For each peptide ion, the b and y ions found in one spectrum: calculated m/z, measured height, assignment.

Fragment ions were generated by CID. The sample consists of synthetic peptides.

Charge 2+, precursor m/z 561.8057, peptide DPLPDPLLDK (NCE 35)
213.09 <4> = b2
262.14 <1> = y2
293.18 <1> = y5++
326.17 <33> = b3
350.70 <1> = y6++
375.22 <1> = y3
399.22 <4> = y7++
423.22 <1> = b4
455.77 <23> = y8++
488.31 <1> = y4
504.29 <2> = y9++
538.25 <6> = b5
585.36 <11> = y5
635.30 <1> = b6
700.39 <3> = y6
748.39 <1> = b7
797.44 <100> = y7
861.47 <2> = b8
910.52 <5> = y8
976.50 <2> = b9

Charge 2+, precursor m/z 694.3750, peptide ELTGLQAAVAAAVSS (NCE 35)
243.13 <2> = b2
292.15 <2> = y3
344.18 <1> = b3
363.19 <5> = y4
401.20 <1> = b4
434.22 <4> = y5
505.26 <24> = y6
514.29 <5> = b5
604.33 <13> = y7
642.35 <100> = b6
675.37 <11> = y8
713.38 <4> = b7
746.40 <5> = y9
784.42 <10> = b8
874.46 <5> = y10
883.49 <30> = b9
954.53 <9> = b10
987.55 <1> = y11
1025.56 <14> = b11
1044.57 <2> = y12
1096.60 <15> = b12
1145.62 <2> = y13
1195.67 <22> = b13
1258.70 <1> = y14
1282.70 <1> = b14

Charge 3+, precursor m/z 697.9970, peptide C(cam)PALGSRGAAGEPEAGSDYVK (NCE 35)
205.13 <1> = y3++
246.18 <1> = y2
258.09 <4> = b2
329.13 <25> = b3
370.18 <2> = y7++
371.69 <1> = b7++
400.20 <1> = b8++
409.24 <8> = y3
435.72 <4> = b9++
442.21 <19> = b4
471.23 <7> = b10++
483.23 <72> = y9++
499.75 <9> = b11++
524.27 <4> = y4
547.75 <1> = y10++
564.27 <49> = b12++
576.26 <2> = y11++
611.30 <8> = y5
611.78 <8> = y12++
612.79 <9> = b13++
647.30 <2> = y13++
668.33 <26> = y6
675.81 <2> = y14++
677.31 <10> = b14++
712.83 <6> = b15++
739.36 <22> = y7
741.34 <5> = b16++
742.37 <2> = b7
784.86 <2> = b17++
797.38 <9> = y16++
799.39 <4> = b8
825.89 <100> = y17++
868.40 <8> = y8
870.43 <9> = b9
882.43 <42> = y18++
917.95 <49> = y19++
923.90 <6> = b19++
941.46 <5> = b10
965.46 <89> = y9
966.48 <45> = y20++
973.44 <8> = b20++
998.48 <3> = b11
1094.50 <2> = y10
1127.53 <36> = b12
1151.52 <8> = y11
1222.56 <3> = y12
1224.58 <1> = b13
1350.62 <1> = y14
1353.62 <1> = b14
1506.72 <1> = y15
1683.74 <1> = b18
1846.80 <1> = b19

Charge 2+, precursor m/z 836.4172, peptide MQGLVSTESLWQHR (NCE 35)
260.11 <4> = b2
312.18 <8> = y2
317.13 <11> = b3
430.21 <8> = b4
440.24 <14> = y3
478.24 <1> = y7++
528.76 <1> = y8++
529.28 <7> = b5
572.28 <3> = y9++
616.31 <3> = b6
621.81 <4> = y10++
626.32 <35> = y4
678.36 <5> = y11++
706.87 <40> = y12++
717.36 <1> = b7
739.40 <12> = y5
749.36 <3> = b13++
770.90 <6> = y13++
826.43 <35> = y6
846.40 <1> = b8
933.43 <2> = b9
955.47 <24> = y7
1046.52 <4> = b10
1056.52 <26> = y8
1143.55 <100> = y9
1232.60 <3> = b11
1242.62 <44> = y10
1355.71 <3> = y11
1360.66 <3> = b12
1412.73 <14> = y12
1497.72 <9> = b13
1540.79 <1> = y13

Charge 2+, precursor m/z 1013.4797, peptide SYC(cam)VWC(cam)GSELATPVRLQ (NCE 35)
411.13 <2> = b3
416.26 <8> = y3
449.28 <1> = y8++
510.20 <3> = b4
515.33 <1> = y4
557.32 <1> = y10++
612.38 <100> = y5
696.28 <5> = b5
713.43 <47> = y6
758.88 <1> = y13++
784.47 <18> = y7
808.42 <1> = y14++
856.31 <5> = b6
883.90 <3> = b15++
897.55 <13> = y8
913.33 <3> = b7
940.45 <13> = b16++
1000.37 <1> = b8
1026.59 <4> = y9
1113.63 <3> = y10
1129.41 <6> = b9
1170.65 <12> = y11
1242.49 <8> = b10
1313.53 <21> = b11
1330.68 <11> = y12
1414.58 <35> = b12
1511.63 <1> = b13
1516.76 <8> = y13
1610.70 <4> = b14
1615.83 <2> = y14
1766.80 <3> = b15
1775.86 <1> = y15
1879.88 <1> = b16

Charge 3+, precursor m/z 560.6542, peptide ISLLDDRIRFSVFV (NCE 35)
201.12 <2> = b2
265.15 <4> = y2
314.21 <1> = b3
364.22 <1> = y3
377.72 <1> = y6++
407.23 <1> = b7++
427.29 <1> = b4
434.26 <1> = y7++
512.31 <2> = y8++
542.32 <8> = b5
569.82 <6> = y9++
598.32 <1> = y5
615.35 <1> = b10++
627.34 <3> = y10++
657.35 <1> = b6
658.87 <1> = b11++
683.88 <6> = y11++
708.40 <44> = b12++
740.42 <28> = y12++
754.42 <1> = y6
781.94 <100> = b13++
783.94 <18> = y13++
813.45 <1> = b7
867.51 <1> = y7
1023.61 <1> = y8

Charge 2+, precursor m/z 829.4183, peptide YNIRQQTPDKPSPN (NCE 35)
278.11 <5> = b2
317.15 <1> = y3
414.20 <26> = y4
492.24 <3> = y9++
501.26 <1> = b8++
542.29 <30> = y5
547.30 <10> = b4
556.27 <1> = y10++
622.82 <16> = b10++
634.32 <3> = y11++
657.32 <12> = y6
675.36 <7> = b5
690.87 <2> = y12++
714.87 <7> = b12++
747.89 <5> = y13++
754.37 <41> = y7
763.39 <16> = b13++
803.42 <30> = b6
855.42 <7> = y8
904.46 <100> = b7
1001.52 <1> = b8
1116.54 <83> = b9
1244.64 <88> = b10

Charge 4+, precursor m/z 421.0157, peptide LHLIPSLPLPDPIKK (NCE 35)
130.10 <1> = y3+++
138.11 <1> = y2++
147.11 <1> = y1
233.15 <1> = y6+++
239.16 <1> = b4++
243.18 <10> = y4++
251.15 <1> = b2
270.84 <1> = y7+++
275.21 <1> = y2
287.69 <1> = b5++
300.69 <1> = y5++
303.19 <50> = y8+++
331.21 <1> = b6++
340.89 <2> = y9+++
364.23 <1> = b3
388.29 <40> = y3
402.25 <4> = y11+++
405.76 <3> = y7++
436.27 <1> = b8++
439.94 <1> = y12+++
454.28 <100> = y8++
477.32 <3> = b4
477.64 <3> = y13+++
485.34 <2> = y4
492.82 <1> = b9++
510.83 <1> = y9++
512.32 <1> = b14+++
523.32 <1> = y14+++
541.34 <1> = b10++
554.34 <2> = y10++
574.37 <1> = b5
598.86 <1> = b11++
600.37 <1> = y5
602.87 <3> = y11++
647.38 <1> = b12++
659.41 <1> = y12++
661.40 <6> = b6
697.42 <5> = y6
774.49 <8> = b7
784.48 <1> = y14++
810.51 <1> = y7
984.62 <1> = b9
1020.65 <1> = y9

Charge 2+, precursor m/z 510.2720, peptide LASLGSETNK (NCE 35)
147.11 <1> = y1
185.13 <23> = b2
261.16 <3> = y2
272.16 <15> = b3
318.15 <1> = y6++
362.20 <5> = y3
374.70 <1> = y7++
385.24 <11> = b4
418.21 <19> = y8++
442.27 <6> = b5
453.73 <3> = y9++
491.25 <6> = y4
529.30 <1> = b6
578.28 <18> = y5
635.30 <100> = y6
658.34 <3> = b7
748.38 <17> = y7
759.39 <1> = b8
835.42 <89> = y8
873.43 <2> = b9
906.45 <8> = y9

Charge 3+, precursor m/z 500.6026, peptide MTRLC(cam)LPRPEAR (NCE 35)
175.12 <5> = y1
188.10 <1> = y3++
195.10 <1> = b3++
233.10 <4> = b2
246.16 <36> = y2
251.64 <1> = b4++
314.68 <1> = y5++
331.66 <2> = b5++
363.21 <4> = y6++
375.20 <2> = y3
388.20 <2> = b6++
389.20 <3> = b3
419.75 <2> = y7++
436.73 <1> = b7++
472.25 <20> = y4
502.28 <1> = b4
514.78 <7> = b8++
556.31 <11> = y9++
563.30 <5> = b9++
627.83 <100> = b10++
628.35 <100> = y5
634.36 <1> = y10++
662.31 <5> = b5
663.34 <10> = b11++
725.41 <1> = y6
775.40 <6> = b6
838.49 <1> = y7
872.45 <2> = b7
998.52 <1> = y8
1028.55 <1> = b8
1111.60 <1> = y9

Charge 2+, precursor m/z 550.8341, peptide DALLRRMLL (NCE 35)
187.07 <1> = b2
245.19 <2> = y2
285.17 <1> = b5++
300.16 <2> = b3
344.72 <1> = y5++
363.22 <4> = b6++
376.23 <1> = y3
401.26 <1> = y6++
428.74 <3> = b7++
457.80 <2> = y7++
485.29 <9> = b8++
493.32 <100> = y8++
532.33 <4> = y4
569.34 <1> = b5
688.43 <1> = y5
725.44 <1> = b6
801.51 <1> = y6
856.48 <1> = b7
914.60 <1> = y7
969.57 <1> = b8

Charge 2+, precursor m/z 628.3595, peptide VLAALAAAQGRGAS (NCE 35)
213.16 <1> = b2
234.11 <1> = y3
284.20 <1> = b3
355.23 <2> = b4
359.19 <1> = y8++
390.21 <3> = y4
447.23 <14> = y5
451.25 <1> = y10++
468.32 <5> = b5
486.76 <1> = y11++
511.81 <15> = b11++
522.28 <1> = y12++
539.36 <9> = b6
540.32 <44> = b12++
575.29 <9> = y6
575.84 <100> = b13++
610.39 <13> = b7
646.33 <10> = y7
681.43 <10> = b8
717.36 <9> = y8
788.40 <8> = y9
809.49 <11> = b9
866.51 <5> = b10
901.48 <3> = y10
972.52 <1> = y11
1022.61 <15> = b11
1043.56 <1> = y12
1079.63 <4> = b12
1150.67 <1> = b13

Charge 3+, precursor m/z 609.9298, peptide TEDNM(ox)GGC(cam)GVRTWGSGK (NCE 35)
204.13 <1> = y2
231.10 <9> = b2
267.64 <1> = y5++
291.17 <1> = y3
318.16 <1> = y6++
346.12 <2> = b3
348.19 <1> = y4
396.21 <2> = y7++
460.17 <1> = b4
474.26 <3> = y9++
534.27 <1> = y5
554.27 <4> = y10++
582.78 <10> = y11++
597.24 <1> = b11++
635.31 <2> = y6
647.76 <1> = b12++
664.22 <1> = b6
684.81 <6> = y13++
721.25 <5> = b7
740.80 <1> = b13++
741.83 <16> = y14++
791.42 <6> = y7
799.35 <100> = y15++
812.83 <1> = b15++
863.87 <3> = y16++
881.28 <1> = b8
890.48 <1> = y8
947.51 <1> = y9
1037.37 <1> = b10
1107.54 <1> = y10
1221.58 <1> = y12

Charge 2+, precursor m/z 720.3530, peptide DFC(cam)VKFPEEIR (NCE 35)
263.10 <5> = b2
288.20 <21> = y2
325.65 <1> = b5++
399.19 <1> = b6++
417.25 <7> = y3
423.13 <33> = b3
459.76 <2> = y7++
509.29 <1> = y8++
512.23 <1> = b8++
522.20 <10> = b4
546.29 <2> = y4
576.76 <1> = b9++
633.30 <1> = b10++
643.34 <77> = y5
650.30 <3> = b5
790.41 <100> = y6
797.37 <28> = b6
894.42 <1> = b7
918.50 <65> = y7
1017.57 <22> = y8
1023.46 <3> = b8
1152.50 <13> = b9
1177.60 <3> = y9
1265.59 <2> = b10
1324.67 <1> = y10